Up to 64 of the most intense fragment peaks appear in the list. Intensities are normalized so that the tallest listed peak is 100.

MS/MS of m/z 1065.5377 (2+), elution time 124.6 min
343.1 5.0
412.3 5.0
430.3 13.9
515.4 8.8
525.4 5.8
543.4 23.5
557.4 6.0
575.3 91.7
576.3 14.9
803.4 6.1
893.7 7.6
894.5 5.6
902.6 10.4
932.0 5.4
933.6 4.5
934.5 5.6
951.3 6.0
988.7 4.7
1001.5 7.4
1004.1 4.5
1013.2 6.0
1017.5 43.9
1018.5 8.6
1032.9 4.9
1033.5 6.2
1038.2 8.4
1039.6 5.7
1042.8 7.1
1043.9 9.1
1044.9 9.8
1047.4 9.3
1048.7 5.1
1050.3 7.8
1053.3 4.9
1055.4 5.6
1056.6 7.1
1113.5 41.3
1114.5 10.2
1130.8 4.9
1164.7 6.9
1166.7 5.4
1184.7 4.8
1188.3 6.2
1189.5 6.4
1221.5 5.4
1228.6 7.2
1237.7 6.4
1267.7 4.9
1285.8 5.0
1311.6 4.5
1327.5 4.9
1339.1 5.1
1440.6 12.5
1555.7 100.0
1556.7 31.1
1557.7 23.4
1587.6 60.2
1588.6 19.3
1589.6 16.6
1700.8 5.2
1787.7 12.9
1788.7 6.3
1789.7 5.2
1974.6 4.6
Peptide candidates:
  (tmt)-ISIPYVDFFEDPSSER	confident, 99%
Calculated monoisotopic mass: 2129.0520 Da | Share of listed intensity explained: 69% | Bond coverage: 10 of 15 | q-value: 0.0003
Annotation: 343.1 = b1, 412.3 = b2-H2O, 430.3 = b2, 515.4 = a3, 525.4 = b3-H2O, 543.4 = b3, 575.3 = y5, 576.3 = y5 iso1, 803.4 = b5, 902.6 = b6, 1017.5 = b7, 1018.5 = b7 iso1, 1056.6 = precursor-H2O++, 1113.5 = y9, 1114.5 = y9 iso1, 1164.7 = b8, 1228.6 = y10, 1311.6 = b9, 1327.5 = y11, 1440.6 = b10, 1555.7 = b11, 1556.7 = b11 iso1, 1587.6 = y13, 1588.6 = y13 iso1, 1700.8 = y14, 1787.7 = y15, 1788.7 = y15 iso1

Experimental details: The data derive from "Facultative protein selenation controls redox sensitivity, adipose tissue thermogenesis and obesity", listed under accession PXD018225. Taxonomy: Mus musculus. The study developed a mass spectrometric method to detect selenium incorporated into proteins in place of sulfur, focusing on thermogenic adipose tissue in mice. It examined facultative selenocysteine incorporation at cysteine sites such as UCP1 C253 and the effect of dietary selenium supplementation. The enzyme used for digestion was trypsin. Acquisition: CID on LTQ Orbitrap Velos. Fragment tolerance: 0.5 m/z.